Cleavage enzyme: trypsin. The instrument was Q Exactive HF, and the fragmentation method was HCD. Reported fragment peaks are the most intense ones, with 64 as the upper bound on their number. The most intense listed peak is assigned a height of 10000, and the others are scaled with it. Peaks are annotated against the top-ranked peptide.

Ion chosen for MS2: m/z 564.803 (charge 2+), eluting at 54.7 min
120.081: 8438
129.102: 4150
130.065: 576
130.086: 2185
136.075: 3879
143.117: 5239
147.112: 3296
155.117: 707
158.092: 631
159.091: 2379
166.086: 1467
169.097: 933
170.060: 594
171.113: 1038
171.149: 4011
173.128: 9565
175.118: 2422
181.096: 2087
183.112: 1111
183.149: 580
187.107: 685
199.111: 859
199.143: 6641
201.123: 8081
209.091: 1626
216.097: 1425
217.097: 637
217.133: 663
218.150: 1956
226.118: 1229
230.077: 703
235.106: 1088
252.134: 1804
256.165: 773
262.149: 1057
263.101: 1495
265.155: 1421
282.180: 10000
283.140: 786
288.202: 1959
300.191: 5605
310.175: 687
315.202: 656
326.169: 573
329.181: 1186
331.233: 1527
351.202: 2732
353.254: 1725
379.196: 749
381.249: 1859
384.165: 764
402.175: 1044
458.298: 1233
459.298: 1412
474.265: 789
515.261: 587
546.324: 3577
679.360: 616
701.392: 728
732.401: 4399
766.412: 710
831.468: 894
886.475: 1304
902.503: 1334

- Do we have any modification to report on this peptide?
  No, none to report.

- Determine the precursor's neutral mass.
  The m/z less the proton mass (1.00728), all multiplied by 2, is 1127.591 Da.

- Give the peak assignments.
  147.112 y_1 +K, 218.150 y_2 +A, 331.233 y_3 +L, 459.298 y_4 +Q, 546.324 y_5 +S, 732.401 y_6 +W, 831.468 y_7 +V, 902.503 y_8 +A, 129.102 y_1-18, 130.086 y_1-17, 201.123 y_2-17, 265.155 y_5-17^2+, 209.091 b_2-18, 379.196 b_4-18, 199.111 a_2, 329.181 internal-SQL, 384.165 internal-WSQ-18, 402.175 internal-WSQ, 515.261 internal-WSQL, 159.091 Imm-W

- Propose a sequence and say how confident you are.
  EPAVWSQLAK [confident, 99%]

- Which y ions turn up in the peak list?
  y1, y2, y3, y4, y5, y6, y7 and y8.